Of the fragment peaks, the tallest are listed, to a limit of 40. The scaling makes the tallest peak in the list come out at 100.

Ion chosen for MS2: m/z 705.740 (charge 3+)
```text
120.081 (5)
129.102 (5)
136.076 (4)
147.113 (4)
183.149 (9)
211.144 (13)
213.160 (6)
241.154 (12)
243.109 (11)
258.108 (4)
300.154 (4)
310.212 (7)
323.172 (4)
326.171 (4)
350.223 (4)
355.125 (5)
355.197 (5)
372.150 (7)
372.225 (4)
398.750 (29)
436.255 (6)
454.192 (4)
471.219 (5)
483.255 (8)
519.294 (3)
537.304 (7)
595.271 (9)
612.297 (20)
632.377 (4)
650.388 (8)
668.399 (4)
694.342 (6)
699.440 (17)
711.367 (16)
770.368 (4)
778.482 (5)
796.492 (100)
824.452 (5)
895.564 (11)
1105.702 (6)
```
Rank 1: (fo)-LVNQEVLADPLVPPQLTIK [very likely]
From protein: NADH-ubiquinone oxidoreductase 75 kDa subunit, mitochondrial (Ndufs1, Q91VD9) | Organism: Mus musculus
Peak assignments: y1-H2O+ (129.102), y1+ (147.113), internal PL-CO (183.149), internal PL (211.144), a2+ (213.160), b2+ (241.154), internal NQ (243.109), internal QE (258.108), internal LAD (300.154), internal PLV (310.212), internal PPQ (323.172), internal DPL (326.171), y6++ (350.223), b3+ (355.197), internal NQE (372.150), y7++ (398.750), internal PPQL (436.255), internal VNQE (471.219), b4+ (483.255), internal PPQLT (537.304), b5-NH3+ (595.271), b5+ (612.297), internal PLVPPQ (632.377), internal PPQLTI (650.388), b6-NH3+ (694.342), y6+ (699.440), b6+ (711.367), y7-H2O+ (778.482), y7+ (796.492), b7+ (824.452), y8+ (895.564), y10+ (1105.702)

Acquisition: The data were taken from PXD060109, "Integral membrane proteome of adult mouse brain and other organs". The sample was obtained from Mus musculus. Conditions of this sample: genotype: wild type; material: heart; extract: integral membrane fraction (carbonate-extracted); time: adult. Protease for the digest: trypsin.